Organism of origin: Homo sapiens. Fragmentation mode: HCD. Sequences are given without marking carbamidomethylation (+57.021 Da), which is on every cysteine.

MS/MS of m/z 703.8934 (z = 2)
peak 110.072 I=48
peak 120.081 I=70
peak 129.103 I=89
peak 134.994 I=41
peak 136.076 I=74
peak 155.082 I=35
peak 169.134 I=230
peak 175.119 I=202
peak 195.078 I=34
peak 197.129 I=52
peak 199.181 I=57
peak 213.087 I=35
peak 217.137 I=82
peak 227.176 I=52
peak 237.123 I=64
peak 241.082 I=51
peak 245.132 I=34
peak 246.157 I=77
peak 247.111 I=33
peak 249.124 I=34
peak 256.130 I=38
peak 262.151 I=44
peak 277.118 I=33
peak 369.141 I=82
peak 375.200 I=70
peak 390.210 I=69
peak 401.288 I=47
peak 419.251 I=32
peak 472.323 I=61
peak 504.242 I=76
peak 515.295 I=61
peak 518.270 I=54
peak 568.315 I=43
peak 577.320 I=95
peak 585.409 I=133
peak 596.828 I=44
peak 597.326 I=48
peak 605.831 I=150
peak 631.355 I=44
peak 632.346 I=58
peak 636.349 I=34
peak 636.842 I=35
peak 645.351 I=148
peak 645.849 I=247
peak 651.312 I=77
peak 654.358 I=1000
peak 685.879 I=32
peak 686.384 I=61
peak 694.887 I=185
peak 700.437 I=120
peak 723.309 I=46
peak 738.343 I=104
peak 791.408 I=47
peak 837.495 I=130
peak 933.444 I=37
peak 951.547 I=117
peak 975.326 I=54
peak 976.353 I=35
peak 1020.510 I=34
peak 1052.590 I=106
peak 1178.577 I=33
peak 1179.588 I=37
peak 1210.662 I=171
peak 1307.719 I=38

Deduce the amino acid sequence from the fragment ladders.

For the precursor at m/z 703.8934 in charge state 2+, the neutral mass is 1405.772 Da.

y ladder from the C-terminus, baseline water + proton = 19.018:
y1 175.119: +156.101 = R
y3 401.288: +226.169 = maybe L/I + L/I
y4 472.323: +71.035 = A
y5 585.409: +113.086 = L/I
y6 700.437: +115.028 = D
y7 837.495: +137.058 = H
y8 951.547: +114.052 = N
y9 1052.590: +101.043 = T
y11 1210.662: +158.072 = a gap that may be A + S, or G + T (this step gives no order)
y12 1307.719: +97.057 = P
From the final y ion to the full peptide (MH+): 99.06 = V

What the steps support is VP[gap 158.072]TNHDLA[gap 226.169]R; they leave the rest open. Read L as L or I.

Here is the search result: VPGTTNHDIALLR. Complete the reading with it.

- GT: calculated 158.069, observed 158.072
- LL: calculated 226.168, observed 226.169
Calculated mass 1405.768 Da; observed 1405.772 Da.

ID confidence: 99%
Annotation: 175.119: y_1, 401.288: y_3, 472.323: y_4, 585.409: y_5, 700.437: y_6, 837.495: y_7, 419.251: y_7++, 951.547: y_8, 1052.590: y_9, 577.320: y_10++, 1210.662: y_11, 605.831: y_11++, 1307.719: y_12, 654.358: y_12++, 197.129: b_2, 568.315: y_10-H2O++, 596.828: y_11-H2O++, 645.351: y_12-H2O++, 645.849: y_12-NH3++, 169.134: a_2, 694.887: prec-H2O++, 155.082: internal PG, 199.181: internal LL-CO, 227.176: internal LL, 256.130: internal PGT, 110.072: immonium H, 597.326: y_11-H2O++ 13C